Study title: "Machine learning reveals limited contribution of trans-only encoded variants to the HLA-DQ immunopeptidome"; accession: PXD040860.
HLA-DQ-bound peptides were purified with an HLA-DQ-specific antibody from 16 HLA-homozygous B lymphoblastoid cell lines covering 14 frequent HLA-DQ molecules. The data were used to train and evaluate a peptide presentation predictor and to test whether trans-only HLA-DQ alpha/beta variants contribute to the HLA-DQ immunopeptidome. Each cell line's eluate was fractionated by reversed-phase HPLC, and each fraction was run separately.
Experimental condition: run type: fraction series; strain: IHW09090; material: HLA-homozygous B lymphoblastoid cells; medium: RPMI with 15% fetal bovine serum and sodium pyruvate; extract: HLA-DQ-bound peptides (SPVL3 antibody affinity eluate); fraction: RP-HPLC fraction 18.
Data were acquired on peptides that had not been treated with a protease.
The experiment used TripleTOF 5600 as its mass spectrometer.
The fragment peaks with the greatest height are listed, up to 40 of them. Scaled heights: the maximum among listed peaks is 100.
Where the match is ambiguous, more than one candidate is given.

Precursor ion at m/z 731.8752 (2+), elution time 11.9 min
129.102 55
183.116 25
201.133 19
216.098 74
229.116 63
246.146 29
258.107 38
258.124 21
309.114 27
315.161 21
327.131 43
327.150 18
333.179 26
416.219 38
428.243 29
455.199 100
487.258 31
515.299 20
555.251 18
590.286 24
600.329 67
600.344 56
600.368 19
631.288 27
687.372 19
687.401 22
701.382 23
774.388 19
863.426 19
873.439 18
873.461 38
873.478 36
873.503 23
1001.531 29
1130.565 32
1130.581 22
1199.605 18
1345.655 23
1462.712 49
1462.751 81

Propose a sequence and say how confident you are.
#1 TAKDALSSVQESQV (0.99)

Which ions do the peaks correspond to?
[(1462.75, "parent"), (600.33, "b6"), (229.12, "y2-NH3"), (873.46, "b9"), (416.22, "b4"), (1130.57, "b11"), (487.26, "b5"), (1001.53, "b10"), (246.15, "y2"), (333.18, "y3"), (590.29, "y5"), (1345.66, "b13"), (315.16, "y3-H2O"), (687.37, "b7"), (863.43, "y8"), (774.39, "b8"), (1199.61, "b12-H2O")]

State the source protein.
Apolipoprotein C-III (APOC3, P02656), residues 42 to 55.

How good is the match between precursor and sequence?
The m/z calculates to 731.8728, so the error is +3.2 ppm.

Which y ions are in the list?
y2, y3, y5 and y8.

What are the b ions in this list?
b4, b5, b6, b7, b8, b9, b10, b11 and b13.